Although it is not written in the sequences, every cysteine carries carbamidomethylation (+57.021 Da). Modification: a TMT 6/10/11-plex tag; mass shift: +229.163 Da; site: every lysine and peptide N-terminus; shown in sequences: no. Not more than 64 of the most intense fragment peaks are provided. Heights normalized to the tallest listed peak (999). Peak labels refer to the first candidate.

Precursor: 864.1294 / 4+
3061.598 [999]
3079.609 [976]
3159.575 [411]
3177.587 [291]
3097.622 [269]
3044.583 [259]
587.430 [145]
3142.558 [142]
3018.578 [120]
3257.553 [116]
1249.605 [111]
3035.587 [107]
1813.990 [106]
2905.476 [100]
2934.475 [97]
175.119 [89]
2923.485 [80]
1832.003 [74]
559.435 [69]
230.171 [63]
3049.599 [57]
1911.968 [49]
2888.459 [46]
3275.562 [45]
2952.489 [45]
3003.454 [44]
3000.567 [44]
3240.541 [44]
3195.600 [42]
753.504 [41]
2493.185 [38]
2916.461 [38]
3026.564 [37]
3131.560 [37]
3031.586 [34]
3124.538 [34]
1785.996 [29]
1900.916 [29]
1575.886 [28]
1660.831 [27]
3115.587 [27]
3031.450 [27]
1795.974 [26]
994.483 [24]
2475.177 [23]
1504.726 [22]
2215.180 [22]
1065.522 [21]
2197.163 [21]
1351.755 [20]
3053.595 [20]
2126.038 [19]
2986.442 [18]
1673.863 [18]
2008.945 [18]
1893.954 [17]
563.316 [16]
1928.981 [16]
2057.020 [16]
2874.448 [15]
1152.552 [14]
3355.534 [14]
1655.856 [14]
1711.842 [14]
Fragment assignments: 175.119 [y1 +R] | 563.316 [y5] | 994.483 [y10] | 1065.522 [y11 +A] | 1152.552 [y12 +S] | 1249.605 [y13 +P] | 1504.726 [y16 +PGT] | 1660.831 [y17 +R] | 587.430 [b1 +K] | 1900.916 [y20-H3PO4] | 2057.020 [y21-H3PO4] | 753.504 [b3-H3PO4] | 559.435 [a1] | 230.171 [intact tag]
Possible identities:
- KPS[Phospho]GGS[Phospho]S[Phospho]RGNS[Phospho]RPGTPSAEGGSTSSTLR (likely)
Neutral mass: 3452.488 Da

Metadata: The sample material stems from Homo sapiens. Sample details: strain: iPSC line with NKX2-1 GFP and SFTPC tdTomato reporters; material: iPSC-derived alveolar epithelial type 2 cells; genotype: doxycycline-inducible KRAS G12D in AAVS1; extract: phosphopeptide enrichment; tmt mix: doxycycline vs vehicle. The proteins were cleaved with trypsin. Run on Q Exactive HF-X. The software merged each recognised isotope cluster into one peak at charge 1.